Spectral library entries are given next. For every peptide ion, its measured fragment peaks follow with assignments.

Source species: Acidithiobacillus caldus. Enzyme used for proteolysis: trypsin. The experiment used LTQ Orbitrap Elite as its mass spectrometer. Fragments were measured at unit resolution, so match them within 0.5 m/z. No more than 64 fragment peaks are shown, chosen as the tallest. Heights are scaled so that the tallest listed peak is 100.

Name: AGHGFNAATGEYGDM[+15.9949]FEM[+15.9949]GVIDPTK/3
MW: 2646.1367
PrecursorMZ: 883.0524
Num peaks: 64
345.18 44 y3
355.16 7
412.21 9
414.21 6 b9^2
416.14 8
452.21 6 b5-H2O
460.25 58 y4
472.31 7
525.27 6
529.20 7
573.37 31 y5
574.39 6 y5 13C
583.35 7
584.32 7 b6
600.34 27
608.30 7 b13-H2O^2
653.31 6
679.36 7
696.35 9
726.40 13 b8
729.46 27 y7
730.28 10 y7 13C
736.34 9 y13^2
748.29 13 b15^2
770.49 18
794.06 16
817.93 37 y14^2
848.46 25
856.36 27
862.03 59
865.47 64
866.53 62
873.55 34 y15-H2O^2
873.96 27
875.05 21
951.39 8
959.89 12 b18^2
960.41 9
961.46 7
1005.52 29 y9
1013.45 38 b11
1014.48 15 b11 13C
1029.03 23 b20-H2O^2
1029.42 24
1037.92 31 b20^2
1038.52 31
1085.48 26 b21-H2O^2
1085.97 26
1094.48 65 b21^2
1095.00 72
1095.50 13
1143.55 14
1145.55 9
1151.98 77 b22^2
1152.51 100 y10
1152.80 27
1176.62 19 b12
1202.64 15
1203.59 11
1233.64 9 b13
1242.04 7 b24-H2O^2
1251.55 14
1349.46 5
1414.66 12 y12
Certainty: 99%

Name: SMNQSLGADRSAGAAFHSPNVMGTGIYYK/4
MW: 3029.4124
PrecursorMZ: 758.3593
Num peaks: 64
227.02 2
315.16 3 b3-H2O
343.14 2
365.67 7
399.14 3
461.06 6 b4
465.17 2
466.66 4 y8^2
473.20 3 y3
474.20 5
474.80 3
495.32 3
514.18 4
530.79 4 b10^2
531.40 4
543.34 10
548.34 8 b5
564.77 4
565.78 4
600.74 9
601.25 7
643.29 10 y5
644.28 11 b6-NH3
665.25 9
667.34 12 b20^3
699.62 14
700.57 12
703.90 26 y20-H2O^3
704.31 19
747.67 15
749.82 15
790.67 35
791.00 39 y23^3
791.35 33
791.67 22
801.42 37 y7
828.38 33
828.72 36 y24^3
857.46 28
857.72 38 y25^3
906.91 29 y17^2
932.44 43 y8
933.11 29
938.11 56
938.41 100 y27^3
938.75 93
939.07 54
939.42 29
985.89 16 y19^2
1000.96 18
1020.42 36
1042.56 4 b10-H2O
1049.97 24 b21^2
1050.44 18
1050.98 13
1051.39 4
1085.90 2
1145.06 3
1167.60 3
1224.06 3
1242.44 3
1243.73 2
1244.55 2
1329.64 2
Certainty: 99%

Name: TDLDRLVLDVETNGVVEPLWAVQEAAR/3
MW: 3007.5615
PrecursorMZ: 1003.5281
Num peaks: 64
570.82 17 b10^2 or y10^2
571.40 10
574.30 9 y5
600.31 5
673.43 17 y6
678.39 5
744.49 24 y7
745.39 7 y7 13C
762.38 7
771.45 27 b14^2
771.91 12
806.98 8
812.49 11
813.54 17 b7
814.55 9 b7 13C
821.02 17 b15^2
821.47 16
870.50 13 y16^2 or b16^2
870.99 16
878.53 8
921.16 8
926.58 43 b8
927.59 11 b8 13C
930.52 23 y8
931.53 13 y8 13C
935.03 15 y17^2 or b17^2
935.53 31
982.50 22
985.66 11
986.38 9
990.56 6
991.21 6
991.86 6
1041.60 7 b9
1045.26 6
1045.55 7
1099.60 7
1121.06 16
1121.70 7
1133.67 21
1140.68 100 y10 or b10
1141.67 52
1169.14 13
1211.22 18
1211.72 14
1219.74 23
1220.25 65
1220.69 55
1221.22 25
1269.69 58 y11 or b11
1270.71 22
1274.23 6
1277.23 5
1334.26 10
1334.82 9
1354.81 6
1368.79 50 y12
1369.76 25 y12 13C
1382.30 6 b25^2
1382.74 11
1541.83 5 b14
1640.84 5 b15
1868.90 6
1870.06 5
Certainty: 99%